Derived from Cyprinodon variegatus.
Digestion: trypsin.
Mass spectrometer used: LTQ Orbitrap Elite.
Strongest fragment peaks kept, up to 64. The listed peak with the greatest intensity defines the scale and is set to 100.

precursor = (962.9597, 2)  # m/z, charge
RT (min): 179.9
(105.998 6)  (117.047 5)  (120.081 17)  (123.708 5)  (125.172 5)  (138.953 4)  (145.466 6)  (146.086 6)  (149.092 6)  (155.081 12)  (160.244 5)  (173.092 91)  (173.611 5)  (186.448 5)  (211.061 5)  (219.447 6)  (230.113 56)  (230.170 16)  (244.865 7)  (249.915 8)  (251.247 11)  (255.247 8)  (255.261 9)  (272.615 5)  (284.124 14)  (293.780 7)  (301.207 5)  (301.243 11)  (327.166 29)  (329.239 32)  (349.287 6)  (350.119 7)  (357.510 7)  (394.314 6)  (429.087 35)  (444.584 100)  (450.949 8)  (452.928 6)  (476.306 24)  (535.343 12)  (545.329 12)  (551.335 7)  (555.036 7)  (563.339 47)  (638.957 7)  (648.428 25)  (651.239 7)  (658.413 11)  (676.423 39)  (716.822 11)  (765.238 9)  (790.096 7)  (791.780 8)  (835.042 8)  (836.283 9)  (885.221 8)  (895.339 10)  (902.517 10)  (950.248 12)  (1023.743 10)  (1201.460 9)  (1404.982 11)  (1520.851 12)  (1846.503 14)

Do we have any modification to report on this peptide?
Yes. To be listed: a TMT 6/10/11-plex tag on the N-terminus and carbamidomethylation on C10.

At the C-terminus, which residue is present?
G = glycine.

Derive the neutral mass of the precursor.
1923.905 Da. Working: subtract the proton mass 1.00728 from the m/z, then multiply by 2.

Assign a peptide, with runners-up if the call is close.
(tmt)-VFSLPEGMSC(cam)GGFPGPG (prob. 0.99)

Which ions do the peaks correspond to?
imm. F at 120.081 | y2-H2O at 155.081 | y2 at 173.092 | y3 at 230.113 | tag ion at 230.170 | internal PEG at 284.124 | a1 at 301.243 | y4 at 327.166 | b1 at 329.239 | b2 at 476.306 | a3 at 535.343 | b3-H2O at 545.329 | b3 at 563.339 | a4 at 648.428 | b4-H2O at 658.413 | b4 at 676.423 | b6 at 902.517

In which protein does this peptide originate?
Zgc:110239 (A0A3Q2C7M5), residues 206 to 222.

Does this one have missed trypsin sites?
The peptide contains none.

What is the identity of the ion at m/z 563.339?
The peak at m/z 563.339 belongs to b3, i.e. the first 3 residues (VFS), charge 1+.

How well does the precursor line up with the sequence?
Using the theoretical m/z of 962.9604, one obtains an error of -0.7 ppm.